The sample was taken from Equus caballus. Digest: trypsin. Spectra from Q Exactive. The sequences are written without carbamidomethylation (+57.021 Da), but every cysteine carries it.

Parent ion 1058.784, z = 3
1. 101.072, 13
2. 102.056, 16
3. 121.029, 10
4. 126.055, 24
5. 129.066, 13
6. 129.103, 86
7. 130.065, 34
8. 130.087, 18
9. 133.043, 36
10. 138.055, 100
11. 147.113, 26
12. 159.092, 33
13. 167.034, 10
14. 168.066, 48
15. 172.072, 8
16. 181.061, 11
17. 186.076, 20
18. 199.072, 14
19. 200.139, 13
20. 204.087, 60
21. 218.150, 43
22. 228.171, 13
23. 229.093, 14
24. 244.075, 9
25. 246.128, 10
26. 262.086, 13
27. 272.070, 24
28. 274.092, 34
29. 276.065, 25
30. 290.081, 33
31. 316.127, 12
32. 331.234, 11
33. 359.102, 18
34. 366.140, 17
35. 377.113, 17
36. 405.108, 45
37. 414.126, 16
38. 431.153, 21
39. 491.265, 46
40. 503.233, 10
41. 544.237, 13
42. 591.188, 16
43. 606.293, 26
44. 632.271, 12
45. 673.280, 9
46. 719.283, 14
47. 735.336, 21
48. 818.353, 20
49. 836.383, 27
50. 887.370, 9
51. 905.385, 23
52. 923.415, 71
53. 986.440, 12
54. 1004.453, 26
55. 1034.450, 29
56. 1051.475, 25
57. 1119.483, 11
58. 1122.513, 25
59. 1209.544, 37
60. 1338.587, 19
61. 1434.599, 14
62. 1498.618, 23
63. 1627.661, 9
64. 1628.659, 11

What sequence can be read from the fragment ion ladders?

The uncharged mass of the precursor at m/z 1058.784 (3+) is 3173.330 Da.

The y-ion series, read from the C-terminus, with a start of 19.018 (water plus a proton):
y1 147.113: +128.095 = K
y2 218.150: +71.037 = A
y3 331.234: +113.084 = L/I
y4 491.265: +160.031 = C(+57.02)
y5 606.293: +115.028 = D
y6 735.336: +129.043 = E
y7 836.383: +101.047 = T
y8 923.415: +87.032 = S
y9 1051.475: +128.060 = Q
y10 1122.513: +71.038 = A
y11 1209.544: +87.031 = S
y12 1338.587: +129.043 = E
y13 1498.618: +160.031 = C(+57.02)
y14 1627.661: +129.043 = E
The last y ion falls 1546.68 short of MH+, which corresponds to an unread stretch

b series, read from the N-terminus, beginning at a proton (1.007):
b2 228.171: +227.164 = a mass that would fit K + V
b4 503.233: +275.062 = a mass that would fit C(+57.02) + D
b5 632.271: +129.038 = E
b6 818.353: +186.082 = W
b7 905.385: +87.032 = S
b8 1004.453: +99.068 = V
b9 1119.483: +115.030 = maybe D
b? 1434.599: +315.116 = a mass that would fit E + W

Across the two ladders, b 1434.599 to the complement of y 1627.661: 113.08 = L/I

That gives <227.164><275.062>EWSV<115.030><315.116>LECESAQSTEDCLAK; these steps do not settle the rest. L is written for L/I.

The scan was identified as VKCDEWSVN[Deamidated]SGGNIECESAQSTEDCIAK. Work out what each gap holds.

227.164 Da is VK, whose residues add up to 227.163.
275.062 Da is C[Carbamidomethyl]D, whose residues add up to 275.058.
115.030 Da is N[Deamidated], whose residues add up to 115.027.
315.116 Da is SGGN, whose residues add up to 315.118.
The peptide's calculated mass is 3173.322 Da.

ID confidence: very likely, 90%
Other candidates: VKCDEWSVNSGGN[Deamidated]IECESAQSTEDCIAK (long shot, 10%)
Assigned peaks (best match):
- 129.103: y1-H2O
- 923.415: y8
- 491.265: y4
- 405.108: CDE internal
- 218.150: y2
- 1209.544: y11
- 133.043: immonium C(cam)
- 290.081: EC internal
- 159.092: immonium W
- 1034.450: y9-NH3
- 836.383: y7
- 147.113: y1
- 606.293: y5
- 1004.453: b8
- 276.065: CD internal
- 1051.475: y9
- 1122.513: y10
- 272.070: EC-H2O internal
- 1498.618: y13
- 905.385: b7
- 735.336: y6
- 818.353: b6
- 1338.587: y12
- 359.102: CES-H2O internal
- 130.087: y1-NH3
- 377.113: CES internal
- 102.056: immonium E
- 591.188: CDEW internal
- 1434.599: b13
- 229.093: GGN internal
- 101.072: immonium Q
- 200.139: y2-H2O
- 262.086: EC-CO internal
- 228.171: b2
- 316.127: SGGN internal
- 986.440: b8-H2O
- 632.271: b5
- 331.234: y3
- 1628.659: y14 isotope
- 1119.483: b9
- 503.233: b4
- 1627.661: y14
- 887.370: b7-H2O
- 172.072: GN internal